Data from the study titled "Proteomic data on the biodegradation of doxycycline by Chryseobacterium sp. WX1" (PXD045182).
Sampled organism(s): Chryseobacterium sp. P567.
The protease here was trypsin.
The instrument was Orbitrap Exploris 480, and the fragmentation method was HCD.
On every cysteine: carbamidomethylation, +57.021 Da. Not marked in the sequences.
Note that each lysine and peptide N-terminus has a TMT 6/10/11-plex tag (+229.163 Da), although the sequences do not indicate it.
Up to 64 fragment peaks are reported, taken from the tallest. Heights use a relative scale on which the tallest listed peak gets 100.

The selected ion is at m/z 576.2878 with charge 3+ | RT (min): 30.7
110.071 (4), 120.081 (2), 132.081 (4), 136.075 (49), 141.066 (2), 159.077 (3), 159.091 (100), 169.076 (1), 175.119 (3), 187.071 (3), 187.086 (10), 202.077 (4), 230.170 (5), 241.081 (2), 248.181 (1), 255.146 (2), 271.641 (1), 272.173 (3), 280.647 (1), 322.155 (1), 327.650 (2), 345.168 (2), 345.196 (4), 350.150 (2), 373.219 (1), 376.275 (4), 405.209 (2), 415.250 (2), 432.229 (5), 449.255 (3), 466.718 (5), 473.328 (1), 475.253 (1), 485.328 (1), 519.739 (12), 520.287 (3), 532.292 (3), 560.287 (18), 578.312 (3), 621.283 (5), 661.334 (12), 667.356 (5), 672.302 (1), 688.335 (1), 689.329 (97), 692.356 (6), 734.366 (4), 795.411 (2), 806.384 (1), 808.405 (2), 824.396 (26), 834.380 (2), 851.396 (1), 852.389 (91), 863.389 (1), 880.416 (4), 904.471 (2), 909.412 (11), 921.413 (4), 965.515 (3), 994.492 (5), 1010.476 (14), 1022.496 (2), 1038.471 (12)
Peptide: ANYNMGLITDTER, 0.80; else something unlisted, 0.20
Precursor neutral mass: 1725.842 Da
Fragment ions:
- imm. Y, 136.075
- b4, 692.356
- y5, 621.283
- tag ion, 230.170
- b6, 880.416
- y6, 734.366
- y1, 175.119
- b3, 578.312
- b2, 415.250
- y3, 405.209
- y8, 904.471
- b6-NH3, 863.389